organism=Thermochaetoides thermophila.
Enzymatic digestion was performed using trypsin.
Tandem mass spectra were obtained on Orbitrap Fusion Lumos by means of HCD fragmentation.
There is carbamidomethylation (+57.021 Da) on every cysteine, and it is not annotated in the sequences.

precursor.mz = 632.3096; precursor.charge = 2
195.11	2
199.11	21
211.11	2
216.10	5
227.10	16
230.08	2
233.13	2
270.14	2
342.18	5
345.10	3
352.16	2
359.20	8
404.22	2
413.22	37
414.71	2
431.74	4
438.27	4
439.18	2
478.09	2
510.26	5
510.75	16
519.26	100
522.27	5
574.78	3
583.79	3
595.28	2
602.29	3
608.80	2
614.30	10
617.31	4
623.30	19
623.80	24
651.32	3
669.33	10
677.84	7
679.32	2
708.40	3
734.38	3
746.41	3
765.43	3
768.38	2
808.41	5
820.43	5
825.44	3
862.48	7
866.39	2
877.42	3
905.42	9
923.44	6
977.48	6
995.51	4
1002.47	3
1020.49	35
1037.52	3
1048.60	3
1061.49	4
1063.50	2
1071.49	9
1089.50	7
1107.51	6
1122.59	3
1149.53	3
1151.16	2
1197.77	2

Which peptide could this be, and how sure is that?
PEPDRFYPSR
Assignment confidence: very strong

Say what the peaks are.
359.20	y3
522.27	y4
669.33	y5
825.44	y6
413.22	y6++
1037.52	y8
519.26	y8++
583.79	y9++
227.10	b2
439.18	b4
595.28	b5
905.42	b7
1002.47	b8
1089.50	b9
342.18	y3-NH3
651.32	y5-H2O
808.41	y6-NH3
404.22	y6-H2O++
923.44	y7-NH3
1020.49	y8-NH3
510.26	y8-H2O++
510.75	y8-NH3++
1149.53	y9-NH3
574.78	y9-H2O++
1071.49	b9-H2O
199.11	a2
877.42	a7
623.30	parent-H2O++
623.80	parent-NH3++
679.32	internal PDRFY

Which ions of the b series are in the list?
b2, b4, b5, b7, b8 and b9.

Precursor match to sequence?
The calculated m/z equals 632.3095; accordingly, the error equals +0.2 ppm.

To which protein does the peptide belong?
Uncharacterized protein (CTHT_0032450, G0S569, Chaetomium thermophilum), residues 59 to 68.

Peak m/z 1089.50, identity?
m/z 1089.50 represents b9, namely the first 9 residues (PEPDRFYPS), charge 1+.